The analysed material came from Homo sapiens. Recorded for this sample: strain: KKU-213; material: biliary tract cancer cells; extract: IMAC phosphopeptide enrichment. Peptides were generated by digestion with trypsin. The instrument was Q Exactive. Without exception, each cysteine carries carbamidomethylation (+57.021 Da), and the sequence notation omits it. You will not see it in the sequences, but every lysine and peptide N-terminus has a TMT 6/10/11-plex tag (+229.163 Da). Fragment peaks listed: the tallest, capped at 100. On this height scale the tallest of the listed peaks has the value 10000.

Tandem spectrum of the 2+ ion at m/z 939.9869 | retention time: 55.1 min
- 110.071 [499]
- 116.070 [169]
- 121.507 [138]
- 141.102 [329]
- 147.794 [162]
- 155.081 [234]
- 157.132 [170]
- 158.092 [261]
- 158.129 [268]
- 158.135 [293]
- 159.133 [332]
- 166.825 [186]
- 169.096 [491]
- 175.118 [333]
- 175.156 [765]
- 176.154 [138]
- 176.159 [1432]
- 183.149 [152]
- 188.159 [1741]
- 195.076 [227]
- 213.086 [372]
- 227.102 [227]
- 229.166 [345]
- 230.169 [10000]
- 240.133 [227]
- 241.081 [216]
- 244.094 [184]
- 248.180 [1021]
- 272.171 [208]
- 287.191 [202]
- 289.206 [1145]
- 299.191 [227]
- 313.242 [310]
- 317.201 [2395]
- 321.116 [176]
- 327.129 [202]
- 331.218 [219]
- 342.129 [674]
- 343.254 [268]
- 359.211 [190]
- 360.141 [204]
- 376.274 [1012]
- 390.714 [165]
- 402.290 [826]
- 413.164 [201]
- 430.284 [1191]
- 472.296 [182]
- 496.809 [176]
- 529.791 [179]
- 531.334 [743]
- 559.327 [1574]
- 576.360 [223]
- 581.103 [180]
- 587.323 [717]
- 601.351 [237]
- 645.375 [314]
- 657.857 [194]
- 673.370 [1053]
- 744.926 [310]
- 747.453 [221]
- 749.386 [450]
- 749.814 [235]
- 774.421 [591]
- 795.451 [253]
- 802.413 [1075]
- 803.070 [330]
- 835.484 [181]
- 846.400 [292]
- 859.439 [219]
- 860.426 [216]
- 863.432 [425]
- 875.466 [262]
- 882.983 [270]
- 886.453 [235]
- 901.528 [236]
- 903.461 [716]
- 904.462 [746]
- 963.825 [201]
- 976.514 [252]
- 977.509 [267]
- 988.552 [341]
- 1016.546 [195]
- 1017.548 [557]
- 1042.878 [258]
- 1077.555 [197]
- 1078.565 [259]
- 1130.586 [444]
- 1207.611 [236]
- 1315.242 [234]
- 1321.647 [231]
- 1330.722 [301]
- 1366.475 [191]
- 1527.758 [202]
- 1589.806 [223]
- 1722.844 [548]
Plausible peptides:
* SLENETLNKEED - secure, 99%
Mods: only the fixed ones | Share of listed intensity explained: 53% | Backbone bonds with an ion: 8 of 11 | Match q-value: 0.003 | From protein: Eukaryotic translation initiation factor 4B (EIF4B, P23588) | Location: 445-456 | Protein's organism: Homo sapiens | Neutral mass: 1877.959 Da | Cleavage: one end was not made by the enzyme | Stretches of unproven order: K9-D12
Fragment ions: 230.169: whole tag; 289.206: a1; 317.201: b1; 402.290: a2; 430.284: b2; 531.334: a3; 559.327: b3; 601.351: internal-NKE; 645.375: a4; 673.370: b4; 749.386: y4; 774.421: a5; 802.413: b5; 846.400: y5-NH3; 863.432: y5; 875.466: a6; 903.461: b6; 904.462: b6 13C; 976.514: y6; 977.509: y6 13C; 988.552: a7; 1016.546: b7; 1077.555: y7; 1078.565: y7 13C; 1130.586: b8